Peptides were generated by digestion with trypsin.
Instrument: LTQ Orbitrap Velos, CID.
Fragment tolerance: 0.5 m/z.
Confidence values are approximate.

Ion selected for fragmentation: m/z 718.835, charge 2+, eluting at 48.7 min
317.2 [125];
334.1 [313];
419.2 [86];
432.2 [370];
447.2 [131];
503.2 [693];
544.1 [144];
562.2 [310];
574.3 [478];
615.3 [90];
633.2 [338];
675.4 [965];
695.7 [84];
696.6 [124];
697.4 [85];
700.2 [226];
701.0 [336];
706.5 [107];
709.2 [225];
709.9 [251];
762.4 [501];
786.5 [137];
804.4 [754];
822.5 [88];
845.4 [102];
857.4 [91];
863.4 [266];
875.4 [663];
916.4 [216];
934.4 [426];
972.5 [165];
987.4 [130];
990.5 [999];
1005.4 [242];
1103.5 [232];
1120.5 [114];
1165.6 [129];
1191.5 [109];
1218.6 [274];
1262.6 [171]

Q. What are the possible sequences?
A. AFDLDAETAADAAR (99%)

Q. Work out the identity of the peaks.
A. 317.2 (y3) | 334.1 (b3) | 419.2 (a4) | 432.2 (y4) | 447.2 (b4) | 503.2 (y5) | 562.2 (b5) | 574.3 (y6) | 615.3 (b6-H2O) | 633.2 (b6) | 675.4 (y7) | 709.9 (parent-H2O++) | 762.4 (b7) | 786.5 (y8-H2O) | 804.4 (y8) | 845.4 (b8-H2O) | 857.4 (y9-H2O) | 863.4 (b8) | 875.4 (y9) | 916.4 (b9-H2O) | 934.4 (b9) | 972.5 (y10-H2O) | 987.4 (b10-H2O) | 990.5 (y10) | 1005.4 (b10) | 1103.5 (y11) | 1120.5 (b11) | 1191.5 (b12) | 1218.6 (y12) | 1262.6 (b13)

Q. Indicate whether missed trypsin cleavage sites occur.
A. Missed cleavages: none.

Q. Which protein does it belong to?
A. IMP cyclohydrolase (purO, A0A8T5CWI1), residues 147 to 160.

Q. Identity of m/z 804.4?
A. The ion y8 gives the peak at m/z 804.4; it corresponds to the last 8 residues (ETAADAAR), charge 1+.

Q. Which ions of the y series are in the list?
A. y3, y4, y5, y6, y7, y8, y9, y10, y11 and y12.